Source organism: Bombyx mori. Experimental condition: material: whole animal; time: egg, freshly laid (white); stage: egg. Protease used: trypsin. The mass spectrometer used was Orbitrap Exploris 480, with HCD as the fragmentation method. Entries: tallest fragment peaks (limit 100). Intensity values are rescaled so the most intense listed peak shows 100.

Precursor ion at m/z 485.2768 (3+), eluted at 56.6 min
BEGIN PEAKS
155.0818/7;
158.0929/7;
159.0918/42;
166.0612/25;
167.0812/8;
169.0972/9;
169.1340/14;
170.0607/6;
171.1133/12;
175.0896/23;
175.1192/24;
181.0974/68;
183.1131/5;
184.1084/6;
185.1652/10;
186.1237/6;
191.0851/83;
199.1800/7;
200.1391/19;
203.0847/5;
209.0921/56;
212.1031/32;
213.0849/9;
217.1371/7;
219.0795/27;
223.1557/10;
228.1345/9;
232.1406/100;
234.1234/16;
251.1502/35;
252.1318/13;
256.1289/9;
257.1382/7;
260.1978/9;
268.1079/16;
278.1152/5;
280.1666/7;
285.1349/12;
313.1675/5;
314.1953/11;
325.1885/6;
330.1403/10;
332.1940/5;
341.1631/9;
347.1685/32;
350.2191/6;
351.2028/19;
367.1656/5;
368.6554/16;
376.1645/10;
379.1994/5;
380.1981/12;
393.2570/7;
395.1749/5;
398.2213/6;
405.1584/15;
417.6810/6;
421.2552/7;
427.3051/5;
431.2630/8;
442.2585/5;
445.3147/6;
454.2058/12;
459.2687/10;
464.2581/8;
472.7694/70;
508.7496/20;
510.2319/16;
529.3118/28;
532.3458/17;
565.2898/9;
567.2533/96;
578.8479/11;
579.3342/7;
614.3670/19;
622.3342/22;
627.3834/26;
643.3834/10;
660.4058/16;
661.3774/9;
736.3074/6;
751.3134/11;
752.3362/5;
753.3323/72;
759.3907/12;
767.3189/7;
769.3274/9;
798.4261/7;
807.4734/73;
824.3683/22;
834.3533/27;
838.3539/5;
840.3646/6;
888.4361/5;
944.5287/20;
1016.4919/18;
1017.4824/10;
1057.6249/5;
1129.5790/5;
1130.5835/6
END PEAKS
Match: EPAVIHFQSK(+57.02)LK
Assignment confidence: 0.85
Close rivals: other [0.15]
Modifications: carbamidomethylation on K10
Formula: C67H108N18O18
Theoretical neutral mass: 1452.8089 Da
Matched intensity: 22%
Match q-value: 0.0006
Stretches of unproven order: E1-P2, L11-K12
Fragment ions: 807.4734: y6 | 472.7694: y7 2+ | 209.0921: b2-H2O | 529.3118: y8 2+ | 944.5287: y7 | 614.3670: y10 2+ | 532.3458: y4 | 660.4058: y5 | 578.8479: y9 2+ | 643.3834: y5-NH3 | 260.1978: y2 | 464.2581: y7-NH3 2+ | 421.2552: int. AVIH | 398.2213: int. IHF | 350.2191: int. VIH | 445.3147: y3 | 1057.6249: y8 | 379.1994: b4-H2O | 427.3051: y3-H2O